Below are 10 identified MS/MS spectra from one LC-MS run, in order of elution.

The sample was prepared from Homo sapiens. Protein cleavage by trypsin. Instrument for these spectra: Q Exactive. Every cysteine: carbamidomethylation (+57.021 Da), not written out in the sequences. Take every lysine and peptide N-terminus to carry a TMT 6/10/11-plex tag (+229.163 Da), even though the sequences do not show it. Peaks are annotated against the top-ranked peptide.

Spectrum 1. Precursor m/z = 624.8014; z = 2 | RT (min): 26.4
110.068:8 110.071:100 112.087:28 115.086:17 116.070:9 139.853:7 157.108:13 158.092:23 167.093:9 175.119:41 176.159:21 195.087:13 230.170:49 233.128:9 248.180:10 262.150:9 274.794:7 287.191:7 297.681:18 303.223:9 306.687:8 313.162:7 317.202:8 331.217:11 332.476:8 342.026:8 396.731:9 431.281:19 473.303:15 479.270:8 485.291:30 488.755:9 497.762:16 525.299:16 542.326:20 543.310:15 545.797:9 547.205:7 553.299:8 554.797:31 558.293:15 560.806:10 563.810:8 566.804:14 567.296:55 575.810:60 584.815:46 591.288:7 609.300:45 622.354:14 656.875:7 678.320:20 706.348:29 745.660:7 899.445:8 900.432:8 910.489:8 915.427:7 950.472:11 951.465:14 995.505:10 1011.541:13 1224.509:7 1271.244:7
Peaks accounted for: 175.119 -> y1 +R, 262.150 -> y2 +S, 609.300 -> y5 +PYS, 317.202 -> b1 +S, 473.303 -> b2 +R, 157.108 -> y1-H2O, 158.092 -> y1-NH3, 591.288 -> y5-H2O, 678.320 -> y6-H3PO4, 542.326 -> b3-H3PO4, 488.755 -> b7-H3PO4++, 575.810 -> p-H3PO4++, 112.087 -> immonium R-NH3, 230.170 -> tag ion
Peptide: SRS(ph)PYSSR
Conf.: 0.95

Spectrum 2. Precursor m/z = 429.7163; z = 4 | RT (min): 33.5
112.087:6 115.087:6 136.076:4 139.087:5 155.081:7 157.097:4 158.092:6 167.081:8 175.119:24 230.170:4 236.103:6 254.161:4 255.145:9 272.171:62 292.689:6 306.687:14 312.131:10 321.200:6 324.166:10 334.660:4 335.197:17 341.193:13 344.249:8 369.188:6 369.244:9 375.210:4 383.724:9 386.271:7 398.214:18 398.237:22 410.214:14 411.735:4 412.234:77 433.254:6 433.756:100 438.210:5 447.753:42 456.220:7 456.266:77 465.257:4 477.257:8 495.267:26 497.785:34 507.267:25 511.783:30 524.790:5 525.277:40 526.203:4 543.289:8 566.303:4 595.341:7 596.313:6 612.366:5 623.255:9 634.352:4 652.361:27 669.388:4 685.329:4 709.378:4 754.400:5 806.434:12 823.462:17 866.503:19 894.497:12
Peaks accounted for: 175.119 -> y1 +R, 272.171 -> y2 +P, 526.203 -> y4 +SS(ph), 623.255 -> y5 +P, 312.131 -> y5++, 386.271 -> b1 +R, 612.366 -> b3 +PE, 306.687 -> b3++, 669.388 -> b4 +G, 335.197 -> b4++, 383.724 -> b5++ +P, 823.462 -> b6 +G, 412.234 -> b6++, 894.497 -> b7 +A, 447.753 -> b7++, 511.783 -> b8++ +Q, 158.092 -> y1-NH3, 254.161 -> y2-H2O, 255.145 -> y2-NH3, 341.193 -> y3-H3PO4, 525.277 -> y5-H3PO4, 596.313 -> y6-H3PO4, 595.341 -> b3-NH3, 652.361 -> b4-NH3, 375.210 -> b5-NH3++, 806.434 -> b6-NH3, 866.503 -> a7, 155.081 -> internal GP, 112.087 -> immonium R-NH3, 230.170 -> tag ion
Peptide: RPEGPGAQAPSS(ph)PR
Conf.: 0.98

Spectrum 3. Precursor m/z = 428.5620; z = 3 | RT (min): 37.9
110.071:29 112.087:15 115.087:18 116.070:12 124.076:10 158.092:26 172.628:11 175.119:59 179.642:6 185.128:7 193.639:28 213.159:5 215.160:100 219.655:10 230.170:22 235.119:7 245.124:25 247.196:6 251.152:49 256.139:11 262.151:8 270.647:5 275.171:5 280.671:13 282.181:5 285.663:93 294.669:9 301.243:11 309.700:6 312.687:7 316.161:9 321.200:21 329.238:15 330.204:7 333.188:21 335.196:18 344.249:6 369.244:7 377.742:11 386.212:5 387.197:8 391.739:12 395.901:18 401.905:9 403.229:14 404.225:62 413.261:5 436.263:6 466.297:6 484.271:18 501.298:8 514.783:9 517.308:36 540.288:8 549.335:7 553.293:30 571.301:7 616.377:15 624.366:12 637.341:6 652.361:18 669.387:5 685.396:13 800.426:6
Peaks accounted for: 175.119 -> y1 +R, 262.151 -> y2 +S, 333.188 -> y3 +A, 404.225 -> y4 +A, 517.308 -> y5 +L, 616.377 -> y6 +V, 193.639 -> b1++ +R, 501.298 -> b2 +D, 251.152 -> b2++, 158.092 -> y1-NH3, 245.124 -> y2-NH3, 316.161 -> y3-NH3, 386.212 -> y4-H2O, 387.197 -> y4-NH3, 685.396 -> y7-H3PO4, 800.426 -> y8-H3PO4, 484.271 -> b2-NH3, 285.663 -> b3-H3PO4++, 669.387 -> b4-H3PO4, 335.196 -> b4-H3PO4++, 391.739 -> b5-H3PO4++, 395.901 -> p-H3PO4+++, 185.128 -> internal LA, 213.159 -> internal VL, 112.087 -> immonium R-NH3, 230.170 -> tag ion
Peptide: RDS(ph)VLAASR
Conf.: 0.99

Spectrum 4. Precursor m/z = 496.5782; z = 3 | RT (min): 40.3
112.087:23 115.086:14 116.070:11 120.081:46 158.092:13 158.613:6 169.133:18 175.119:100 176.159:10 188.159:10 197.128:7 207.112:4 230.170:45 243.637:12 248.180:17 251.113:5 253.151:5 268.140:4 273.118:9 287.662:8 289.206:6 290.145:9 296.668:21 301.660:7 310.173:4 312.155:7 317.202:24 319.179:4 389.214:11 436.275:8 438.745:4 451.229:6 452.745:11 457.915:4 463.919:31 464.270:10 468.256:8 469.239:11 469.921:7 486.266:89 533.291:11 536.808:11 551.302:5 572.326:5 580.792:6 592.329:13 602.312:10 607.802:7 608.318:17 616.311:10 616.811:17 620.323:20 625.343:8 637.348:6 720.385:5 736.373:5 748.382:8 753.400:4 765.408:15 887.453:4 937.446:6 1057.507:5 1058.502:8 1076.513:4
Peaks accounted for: 175.119 -> y1 +R, 290.145 -> y2 +D, 389.214 -> y3 +V, 486.266 -> y4 +P, 243.637 -> y4++, 317.202 -> b1 +S, 464.270 -> b2 +F, 551.302 -> b3 +S, 158.092 -> y1-NH3, 273.118 -> y2-NH3, 468.256 -> y4-H2O, 469.239 -> y4-NH3, 625.343 -> y5-NH3, 753.400 -> y6-NH3, 533.291 -> b3-H2O, 620.323 -> b4-H3PO4, 748.382 -> b5-H3PO4, 452.745 -> b6-H3PO4++, 608.318 -> b9-H3PO4++, 289.206 -> a1, 436.275 -> a2, 463.919 -> p-H3PO4+++, 169.133 -> internal PV-CO, 197.128 -> internal PV, 312.155 -> internal PVD, 112.087 -> immonium R-NH3, 120.081 -> immonium F, 230.170 -> tag ion
Peptide: SFSS(ph)QRPVDR
Conf.: 0.90
Could also be: SFS(ph)SQRPVDR (confidence 0.05)

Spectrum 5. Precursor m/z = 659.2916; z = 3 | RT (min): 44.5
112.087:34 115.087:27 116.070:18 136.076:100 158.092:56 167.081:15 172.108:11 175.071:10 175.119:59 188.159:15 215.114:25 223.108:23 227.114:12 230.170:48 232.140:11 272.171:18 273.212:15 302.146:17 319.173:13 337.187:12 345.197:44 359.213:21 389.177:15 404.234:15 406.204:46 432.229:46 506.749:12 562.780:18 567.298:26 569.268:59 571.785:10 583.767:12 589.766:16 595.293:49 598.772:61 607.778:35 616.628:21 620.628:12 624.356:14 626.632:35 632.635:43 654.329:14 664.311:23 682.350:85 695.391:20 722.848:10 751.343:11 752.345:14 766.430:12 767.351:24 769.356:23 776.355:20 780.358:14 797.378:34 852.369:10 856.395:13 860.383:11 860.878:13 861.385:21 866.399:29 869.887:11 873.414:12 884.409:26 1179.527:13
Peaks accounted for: 175.119 -> y1 +R, 232.140 -> y2 +G, 319.173 -> y3 +S, 406.204 -> y4 +S, 569.268 -> y5 +Y, 682.350 -> y6 +L, 797.378 -> y7 +D, 345.197 -> b1 +D, 432.229 -> b2 +S, 595.293 -> b3 +Y, 769.356 -> b5 +SS, 856.395 -> b6 +S, 506.749 -> b7++ +R, 158.092 -> y1-NH3, 215.114 -> y2-NH3, 302.146 -> y3-NH3, 389.177 -> y4-NH3, 780.358 -> y7-NH3, 866.399 -> y8-H3PO4, 767.351 -> y14-H3PO4++, 664.311 -> b4-H2O, 751.343 -> b5-H2O, 598.772 -> b9-H3PO4++, 404.234 -> a2, 567.298 -> a3, 626.632 -> p-H3PO4+++, 175.071 -> internal SS, 112.087 -> immonium R-NH3, 136.076 -> immonium Y, 230.170 -> tag ion
Peptide: DSYSSSRS(ph)DLYSSGR
Conf.: 0.85
Could also be: DSYSSS(ph)RSDLYSSGR (confidence 0.10)

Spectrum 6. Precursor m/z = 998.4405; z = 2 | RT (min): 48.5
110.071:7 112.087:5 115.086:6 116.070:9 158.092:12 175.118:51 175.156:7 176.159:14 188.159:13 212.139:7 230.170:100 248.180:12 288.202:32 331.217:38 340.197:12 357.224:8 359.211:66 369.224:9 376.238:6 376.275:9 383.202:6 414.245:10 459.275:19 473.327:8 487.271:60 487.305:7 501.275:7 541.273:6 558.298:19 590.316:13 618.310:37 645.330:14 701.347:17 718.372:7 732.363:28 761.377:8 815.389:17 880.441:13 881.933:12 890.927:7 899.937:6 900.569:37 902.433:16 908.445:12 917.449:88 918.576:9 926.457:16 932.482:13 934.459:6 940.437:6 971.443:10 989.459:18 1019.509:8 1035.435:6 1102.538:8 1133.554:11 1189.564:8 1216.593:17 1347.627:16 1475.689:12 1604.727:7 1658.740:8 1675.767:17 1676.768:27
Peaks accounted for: 175.118 -> y1 +R, 288.202 -> y2 +L, 359.211 -> b1 +E, 487.271 -> b2 +Q, 618.310 -> b3 +M, 158.092 -> y1-NH3, 357.224 -> y3-H3PO4, 414.245 -> y4-H3PO4, 501.275 -> y5-H3PO4, 558.298 -> y6-H3PO4, 645.330 -> y7-H3PO4, 732.363 -> y8-H3PO4, 932.482 -> y10-H3PO4, 1019.509 -> y11-H3PO4, 1133.554 -> y12-H3PO4, 701.347 -> b4-CH4SO, 815.389 -> b5-CH4SO, 989.459 -> b7-CH4SO, 1035.435 -> b7-H2O, 1102.538 -> b8-CH4SO, 1189.564 -> b9-CH4SO, 331.217 -> a1, 459.275 -> a2, 590.316 -> a3, 112.087 -> immonium R-NH3, 230.170 -> tag ion
Peptide: EQMM(ox)NSSISSGSGS(ph)LR
Conf.: 0.98

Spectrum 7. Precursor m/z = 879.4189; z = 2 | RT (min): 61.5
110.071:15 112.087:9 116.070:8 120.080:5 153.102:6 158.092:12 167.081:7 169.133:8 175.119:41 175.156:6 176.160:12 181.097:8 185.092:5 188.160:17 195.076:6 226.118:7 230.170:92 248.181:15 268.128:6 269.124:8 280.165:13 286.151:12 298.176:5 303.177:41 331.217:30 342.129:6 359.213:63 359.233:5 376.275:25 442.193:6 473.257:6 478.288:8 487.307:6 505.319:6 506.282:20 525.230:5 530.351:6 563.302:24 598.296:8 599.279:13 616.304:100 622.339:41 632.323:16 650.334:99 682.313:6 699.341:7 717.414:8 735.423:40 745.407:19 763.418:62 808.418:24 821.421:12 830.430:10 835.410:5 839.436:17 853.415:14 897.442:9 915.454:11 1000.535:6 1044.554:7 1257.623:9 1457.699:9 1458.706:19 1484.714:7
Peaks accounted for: 175.119 -> y1 +R, 303.177 -> y2 +Q, 616.304 -> y5 +PSE, 359.213 -> b1 +E, 506.282 -> b2 +F, 563.302 -> b3 +G, 650.334 -> b4 +S, 763.418 -> b5 +L, 158.092 -> y1-NH3, 286.151 -> y2-NH3, 598.296 -> y5-H2O, 599.279 -> y5-NH3, 699.341 -> y6-H3PO4, 897.442 -> y8-H3PO4, 632.323 -> b4-H2O, 745.407 -> b5-H2O, 1044.554 -> b8-H3PO4, 331.217 -> a1, 478.288 -> a2, 622.339 -> a4, 735.423 -> a5, 830.430 -> p-H3PO4++, 167.081 -> internal PS-H2O, 185.092 -> internal PS, 280.165 -> internal SLP-H2O, 298.176 -> internal SLP, 442.193 -> internal PSEQ, 112.087 -> immonium R-NH3, 120.080 -> immonium F, 230.170 -> tag ion
Peptide: EFGSLPTT(ph)PSEQR
Conf.: 0.90
Could also be: EFGSLPT(ph)TPSEQR (confidence 0.05)

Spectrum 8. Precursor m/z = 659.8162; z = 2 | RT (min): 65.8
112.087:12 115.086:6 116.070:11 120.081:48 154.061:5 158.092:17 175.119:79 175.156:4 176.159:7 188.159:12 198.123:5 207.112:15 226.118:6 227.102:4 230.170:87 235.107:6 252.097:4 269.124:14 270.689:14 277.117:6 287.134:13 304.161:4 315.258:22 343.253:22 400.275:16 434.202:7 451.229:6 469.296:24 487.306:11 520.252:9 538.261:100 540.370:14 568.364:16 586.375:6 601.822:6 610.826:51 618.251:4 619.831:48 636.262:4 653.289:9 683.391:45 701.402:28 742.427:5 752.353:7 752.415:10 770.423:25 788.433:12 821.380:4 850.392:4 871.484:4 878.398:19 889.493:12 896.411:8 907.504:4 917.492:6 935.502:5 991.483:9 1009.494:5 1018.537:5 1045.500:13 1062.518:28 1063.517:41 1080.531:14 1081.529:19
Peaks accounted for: 175.119 -> y1 +R, 304.161 -> y2 +E, 451.229 -> y3 +F, 538.261 -> y4 +S, 653.289 -> y5 +D, 752.353 -> y6 +V, 343.253 -> b1 +L, 400.275 -> b2 +G, 158.092 -> y1-NH3, 287.134 -> y2-NH3, 434.202 -> y3-NH3, 520.252 -> y4-H2O, 636.262 -> y5-NH3, 821.380 -> y7-H3PO4, 878.398 -> y8-H3PO4, 469.296 -> b3-H3PO4, 568.364 -> b4-H3PO4, 683.391 -> b5-H3PO4, 770.423 -> b6-H3PO4, 850.392 -> b6-H2O, 917.492 -> b7-H3PO4, 315.258 -> a1, 610.826 -> p-H3PO4++, 207.112 -> internal SF-CO, 235.107 -> internal SF, 277.117 -> internal FE, 112.087 -> immonium R-NH3, 120.081 -> immonium F, 230.170 -> tag ion
Peptide: LGS(ph)VDSFER
Conf.: 0.99

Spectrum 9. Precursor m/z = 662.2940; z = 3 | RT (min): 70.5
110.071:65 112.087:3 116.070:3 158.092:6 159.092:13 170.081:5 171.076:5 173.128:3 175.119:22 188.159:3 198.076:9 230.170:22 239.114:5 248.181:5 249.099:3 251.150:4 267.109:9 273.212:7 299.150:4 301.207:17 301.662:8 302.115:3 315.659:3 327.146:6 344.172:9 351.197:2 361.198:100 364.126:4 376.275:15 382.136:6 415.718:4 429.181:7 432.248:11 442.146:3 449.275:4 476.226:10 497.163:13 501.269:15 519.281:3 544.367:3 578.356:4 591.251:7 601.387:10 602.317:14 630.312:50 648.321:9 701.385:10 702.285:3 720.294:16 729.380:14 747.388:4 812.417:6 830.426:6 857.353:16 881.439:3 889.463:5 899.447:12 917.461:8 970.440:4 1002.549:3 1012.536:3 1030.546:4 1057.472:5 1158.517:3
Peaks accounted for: 175.119 -> y1 +R, 361.198 -> y2 +W, 476.226 -> y3 +D, 591.251 -> y4 +D, 720.294 -> y5 +E, 857.353 -> y6 +H, 429.181 -> y6++, 970.440 -> y7 +L, 1057.472 -> y8 +S, 1158.517 -> y9 +T, 301.207 -> b1 +A, 432.248 -> b2 +M, 158.092 -> y1-NH3, 344.172 -> y2-NH3, 702.285 -> y5-H2O, 501.269 -> b3-H3PO4, 630.312 -> b4-H3PO4, 729.380 -> b5-H3PO4, 830.426 -> b6-H3PO4, 917.461 -> b7-H3PO4, 1030.546 -> b8-H3PO4, 273.212 -> a1, 239.114 -> internal HE-CO, 249.099 -> internal HE-H2O, 251.150 -> internal LH, 267.109 -> internal HE, 302.115 -> internal DW, 364.126 -> internal HED-H2O, 382.136 -> internal HED, 497.163 -> internal S(ph)EVT, 110.071 -> immonium H, 112.087 -> immonium R-NH3, 159.092 -> immonium W, 230.170 -> tag ion
Peptide: AMS(ph)EVTSLHEDDWR
Conf.: 0.90
Could also be: AMSEVT(ph)SLHEDDWR (confidence 0.05)

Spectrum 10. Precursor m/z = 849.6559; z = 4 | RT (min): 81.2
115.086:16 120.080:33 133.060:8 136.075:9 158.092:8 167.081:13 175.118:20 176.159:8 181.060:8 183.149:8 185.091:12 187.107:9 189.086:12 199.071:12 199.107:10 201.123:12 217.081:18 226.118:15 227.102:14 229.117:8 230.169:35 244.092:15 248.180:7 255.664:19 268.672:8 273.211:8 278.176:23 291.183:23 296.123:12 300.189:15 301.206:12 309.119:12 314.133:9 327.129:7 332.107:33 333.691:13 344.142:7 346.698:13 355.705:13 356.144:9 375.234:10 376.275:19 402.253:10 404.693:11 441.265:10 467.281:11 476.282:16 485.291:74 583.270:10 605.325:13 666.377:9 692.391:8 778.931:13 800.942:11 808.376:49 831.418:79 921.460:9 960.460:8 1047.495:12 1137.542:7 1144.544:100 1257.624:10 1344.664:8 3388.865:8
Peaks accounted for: 175.118 -> y1 +R, 375.234 -> y3 +LS, 476.282 -> y4 +T, 605.325 -> y5 +E, 831.418 -> y7 +PE, 960.460 -> y8 +E, 1047.495 -> y9 +S, 1144.544 -> y10 +P, 1257.624 -> y11 +L, 1344.664 -> y12 +S, 301.206 -> b1 +A, 402.253 -> b2 +T, 583.270 -> b3 +T(ph), 808.376 -> b5 +PQ, 921.460 -> b6 +L, 1137.542 -> b8 +TD, 158.092 -> y1-NH3, 485.291 -> b3-H3PO4, 273.211 -> a1, 167.081 -> internal PS-H2O, 185.091 -> internal PS, 187.107 -> internal VS, 189.086 -> internal TD-CO, 199.071 -> internal TD-H2O, 199.107 -> internal EP-CO, 201.123 -> internal SL, 217.081 -> internal TD, 226.118 -> internal PQ, 227.102 -> internal EP, 229.117 -> internal DL, 244.092 -> internal DQ, 296.123 -> internal PSE-H2O, 314.133 -> internal PSE, 332.107 -> internal SED, 344.142 -> internal DLD, 356.144 -> internal EPE, 230.169 -> tag ion
Peptide: ATT(ph)PQLTDVSEDLDQQSLPSEPEETLSR
Conf.: 0.98